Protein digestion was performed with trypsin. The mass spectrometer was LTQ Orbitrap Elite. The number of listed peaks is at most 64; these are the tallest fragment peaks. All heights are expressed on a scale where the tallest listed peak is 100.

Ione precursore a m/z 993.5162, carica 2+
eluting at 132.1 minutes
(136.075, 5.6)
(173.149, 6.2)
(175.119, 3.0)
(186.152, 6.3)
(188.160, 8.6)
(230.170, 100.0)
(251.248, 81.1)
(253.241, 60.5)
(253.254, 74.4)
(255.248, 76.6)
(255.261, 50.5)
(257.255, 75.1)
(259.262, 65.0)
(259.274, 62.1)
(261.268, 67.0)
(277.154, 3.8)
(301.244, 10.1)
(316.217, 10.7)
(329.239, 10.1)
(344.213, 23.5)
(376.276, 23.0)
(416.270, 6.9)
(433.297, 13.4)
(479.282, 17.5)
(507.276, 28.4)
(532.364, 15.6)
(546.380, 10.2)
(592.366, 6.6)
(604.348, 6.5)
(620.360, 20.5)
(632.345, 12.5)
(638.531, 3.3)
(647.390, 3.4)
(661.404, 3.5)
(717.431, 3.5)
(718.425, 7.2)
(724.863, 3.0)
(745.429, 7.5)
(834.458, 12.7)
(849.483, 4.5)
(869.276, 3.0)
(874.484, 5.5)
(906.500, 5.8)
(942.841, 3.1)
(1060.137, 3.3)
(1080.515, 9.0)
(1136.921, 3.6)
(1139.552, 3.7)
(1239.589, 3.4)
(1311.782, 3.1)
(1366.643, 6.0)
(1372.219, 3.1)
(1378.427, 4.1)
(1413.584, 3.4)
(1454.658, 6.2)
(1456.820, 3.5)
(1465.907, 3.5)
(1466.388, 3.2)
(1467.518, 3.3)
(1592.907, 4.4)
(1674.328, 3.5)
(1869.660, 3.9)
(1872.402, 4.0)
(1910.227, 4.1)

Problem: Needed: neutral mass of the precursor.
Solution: 1985.018 Da, where the mass equals 2 times (m/z − 1.00728).

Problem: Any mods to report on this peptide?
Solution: Yes, it is modified: a TMT 6/10/11-plex tag on the N-terminus and a TMT 6/10/11-plex tag on K14.

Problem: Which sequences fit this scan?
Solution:
#1 [TMT6plex]-NYLVDMDSTADVGK[TMT6plex] 0.99

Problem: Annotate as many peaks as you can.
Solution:
230.17,whole tag
507.28,b2
344.21,b1
376.28,y1
620.36,b3
479.28,a2
532.36,y3
433.30,y2
834.46,b5
316.22,a1
1080.52,b7
718.43,y5
416.27,y2-17
592.37,a3
1454.66,b11
906.50,y7
136.08,Y immonium
647.39,y4

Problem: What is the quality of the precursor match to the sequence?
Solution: Referenced to the computed m/z of 993.5163, the error is -0.1 ppm.

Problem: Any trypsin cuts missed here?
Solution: No.

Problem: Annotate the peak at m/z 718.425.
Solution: The ion at m/z 718.425 is y5, corresponding to the last 5 residues (ADVGK), charge 1+.